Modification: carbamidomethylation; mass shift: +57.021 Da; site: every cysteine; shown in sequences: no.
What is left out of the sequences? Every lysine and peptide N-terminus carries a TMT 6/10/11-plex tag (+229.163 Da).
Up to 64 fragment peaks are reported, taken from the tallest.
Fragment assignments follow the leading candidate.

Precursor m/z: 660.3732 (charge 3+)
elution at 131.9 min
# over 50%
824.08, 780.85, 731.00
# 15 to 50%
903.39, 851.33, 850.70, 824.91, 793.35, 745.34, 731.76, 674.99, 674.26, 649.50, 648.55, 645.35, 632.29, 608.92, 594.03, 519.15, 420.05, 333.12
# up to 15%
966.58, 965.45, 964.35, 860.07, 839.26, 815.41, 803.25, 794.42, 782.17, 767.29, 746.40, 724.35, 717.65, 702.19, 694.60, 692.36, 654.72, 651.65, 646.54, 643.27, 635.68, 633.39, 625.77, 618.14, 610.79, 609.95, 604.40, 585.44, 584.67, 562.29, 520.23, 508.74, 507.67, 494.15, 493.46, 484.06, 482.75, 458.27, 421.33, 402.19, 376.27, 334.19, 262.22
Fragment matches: b13^2 at 780.85 | b14^2 at 824.08 | b12^2 at 731.00 | b10-H2O^2 at 608.92 | y4 at 420.05 | y3 at 333.12 | y5 at 519.15 | y12^2 at 594.03 | b5 at 793.35 | b4-H2O or b11^2 at 674.26 | y6 at 632.29 | b16^2 at 903.39 | y7 at 745.34 | b8-H2O^2 at 508.74 | b5 isotope at 794.42 | y7 isotope at 746.40 | y6 isotope at 633.39 | b2 at 458.27 | b4 at 692.36 | y4-H2O at 402.19 | y5 isotope at 520.23
Ranking:
1. DLSFTPSGSLILVSASR (99%)
Mass error: +2.0 ppm | Matched intensity: 54% | Bonds covered: 9 of 16 | Measured neutral mass: 1978.098 Da | Order not shown by the fragments: D1-L2, S3-F4, P6-L10, A15-S16

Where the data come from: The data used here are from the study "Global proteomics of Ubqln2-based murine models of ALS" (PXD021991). The study's record names Homo sapiens and Mus musculus. Sample details: material: hippocampus; tmt channels: Ubqln2 knockout and wild type littermates mixed; method: TMT10-plex SPS-MS3, Orbitrap Fusion; fraction: 2. Protease used: trypsin. Acquired with CID fragmentation. Fragments were measured at unit resolution, so match them within 0.5 m/z.